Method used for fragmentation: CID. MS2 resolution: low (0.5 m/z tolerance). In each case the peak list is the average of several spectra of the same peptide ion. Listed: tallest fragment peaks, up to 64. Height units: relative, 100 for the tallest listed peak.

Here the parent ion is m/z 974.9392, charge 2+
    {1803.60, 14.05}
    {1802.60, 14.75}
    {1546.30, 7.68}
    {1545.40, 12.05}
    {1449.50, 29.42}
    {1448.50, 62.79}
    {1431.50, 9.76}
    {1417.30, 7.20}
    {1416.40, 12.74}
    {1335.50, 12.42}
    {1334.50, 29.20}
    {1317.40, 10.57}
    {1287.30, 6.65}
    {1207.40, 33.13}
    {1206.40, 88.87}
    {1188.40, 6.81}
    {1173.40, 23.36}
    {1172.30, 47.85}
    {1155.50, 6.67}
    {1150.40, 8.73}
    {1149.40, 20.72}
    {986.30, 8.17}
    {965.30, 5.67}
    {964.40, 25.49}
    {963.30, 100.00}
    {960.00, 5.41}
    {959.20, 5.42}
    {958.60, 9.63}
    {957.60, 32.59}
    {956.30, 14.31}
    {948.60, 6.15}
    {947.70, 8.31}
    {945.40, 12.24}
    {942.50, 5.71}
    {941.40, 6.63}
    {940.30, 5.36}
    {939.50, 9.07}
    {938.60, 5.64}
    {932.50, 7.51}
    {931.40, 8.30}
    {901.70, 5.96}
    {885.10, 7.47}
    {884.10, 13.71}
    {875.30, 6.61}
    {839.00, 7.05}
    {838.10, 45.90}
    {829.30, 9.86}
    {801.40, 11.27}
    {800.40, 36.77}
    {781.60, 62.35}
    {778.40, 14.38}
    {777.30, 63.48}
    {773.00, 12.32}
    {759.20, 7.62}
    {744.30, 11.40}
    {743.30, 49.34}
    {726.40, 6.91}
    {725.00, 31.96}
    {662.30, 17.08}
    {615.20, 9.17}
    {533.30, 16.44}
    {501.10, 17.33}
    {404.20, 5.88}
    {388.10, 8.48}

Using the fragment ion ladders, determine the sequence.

The precursor m/z of 974.9392 at charge 2+ translates to a neutral mass of 1947.864 Da.

Stepping through the y ions from the C-terminus, beginning from water plus a proton (19.018):
y? 404.20: +385.18 = an unassigned stretch
y? 533.30: +129.10 = E
y? 662.30: +129.00 = E
y? 777.30: +115.00 = D
y? 963.30: +186.00 = W
y? 1149.40: +186.10 = W
y? 1206.40: +57.00 = G
y? 1334.50: +128.10 = K/Q
y? 1448.50: +114.00 = N
From the last y ion up to MH+: 500.37 = an unassigned stretch

Start at 1.007 (a proton) and follow the b series from the N-terminus:
b? 388.10: +387.09 = an unassigned stretch
b? 501.10: +113.00 = L/I
b? 615.20: +114.10 = N
b? 743.30: +128.10 = K/Q
b? 800.40: +57.10 = G
b? 986.30: +185.90 = W
b? 1172.30: +186.00 = W
b? 1287.30: +115.00 = D
b? 1416.40: +129.10 = E
b? 1545.40: +129.00 = E
b? 1802.60: +257.20 = a gap (could be A + W, or E + K/Q, or R + T, in either order)
Delta (MH+ - H2O - last b): 128.26 = K/Q

So far the sequence reads (387.09 Da)LN(K/Q)GWWDEE(257.20 Da)(K/Q), with masses in place of the unread parts. I and L are not distinguished.

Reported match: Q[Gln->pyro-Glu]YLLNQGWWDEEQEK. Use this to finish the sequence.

Q[Gln->pyro-Glu]YL weighs 387.179, for the gap of 387.09.
QE weighs 257.101, for the gap of 257.20.
Whole peptide: calculated 1947.864 Da, measured 1947.864.

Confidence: 99%
Ions assigned:
404.20	y3
533.30	y4
662.30	y5
777.30	y6
963.30	y7
1149.40	y8
1206.40	y9
1334.50	y10
1448.50	y11
725.00	y11^2
781.60	y12^2
838.10	y13^2
388.10	b3
501.10	b4
615.20	b5
743.30	b6
800.40	b7
986.30	b8
1172.30	b9
1287.30	b10
1416.40	b11
1545.40	b12
1802.60	b14
759.20	y6-18
945.40	y7-18
1188.40	y9-18
1317.40	y10-17
1431.50	y11-17
726.40	b6-17
1155.50	b9-17
744.30	b6 M+1
778.40	y6 M+1
801.40	b7 M+1
964.40	y7 M+1
1150.40	y8 M+1
1173.40	b9 M+1
1207.40	y9 M+1
1335.50	y10 M+1
1417.30	b11 M+1
1449.50	y11 M+1
1546.30	b12 M+1
1803.60	b14 M+1